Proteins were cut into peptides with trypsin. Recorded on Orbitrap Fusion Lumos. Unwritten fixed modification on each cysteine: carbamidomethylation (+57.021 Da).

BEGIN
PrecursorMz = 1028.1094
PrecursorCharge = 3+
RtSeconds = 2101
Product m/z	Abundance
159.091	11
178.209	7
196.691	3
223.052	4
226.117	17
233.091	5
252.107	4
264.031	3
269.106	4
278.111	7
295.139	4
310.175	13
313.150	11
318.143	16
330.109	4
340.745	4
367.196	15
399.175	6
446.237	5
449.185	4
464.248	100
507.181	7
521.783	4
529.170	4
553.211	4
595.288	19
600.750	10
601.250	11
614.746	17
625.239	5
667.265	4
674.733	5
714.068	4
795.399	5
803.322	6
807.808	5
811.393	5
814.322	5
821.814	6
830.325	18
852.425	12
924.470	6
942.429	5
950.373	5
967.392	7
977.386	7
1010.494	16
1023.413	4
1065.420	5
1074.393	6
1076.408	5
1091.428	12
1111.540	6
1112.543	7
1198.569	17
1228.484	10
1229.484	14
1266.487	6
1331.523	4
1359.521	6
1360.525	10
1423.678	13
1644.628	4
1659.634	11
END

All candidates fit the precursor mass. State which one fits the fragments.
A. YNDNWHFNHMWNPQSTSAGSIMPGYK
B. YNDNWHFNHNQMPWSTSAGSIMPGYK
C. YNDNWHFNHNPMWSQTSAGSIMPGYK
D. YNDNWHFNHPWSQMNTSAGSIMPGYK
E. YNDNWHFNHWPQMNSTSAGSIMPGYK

(A)

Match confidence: 0.99
Marked peaks:
y2 +YK: 310.175
y3 +G: 367.196
y4 +P: 464.248
y5 +M: 595.288
y7 +SI: 795.399
y8 +G: 852.425
y10 +SA: 1010.494
y11 +T: 1111.540
y12 +S: 1198.569
y14 +PQ: 1423.678
b2 +YN: 278.111
b4 +DN: 507.181
b6 +WH: 830.325
b7 +F: 977.386
b8 +N: 1091.428
b9 +H: 1228.484
b9++: 614.746
b10 +M: 1359.521
b12 +WN: 1659.634
y4-H2O: 446.237
b8-NH3: 1074.393
b12-NH3++: 821.814
a10: 1331.523
internal PQ: 226.117
internal NH: 252.107
internal HM: 269.106
internal PQS-H2O: 295.139
internal PQS: 313.150
internal PGY: 318.143
internal HFN: 399.175
internal MPGY: 449.185
internal DNWH: 553.211
immonium W: 159.091
y11 isotope: 1112.543
b9 isotope: 1229.484
b10 isotope: 1360.525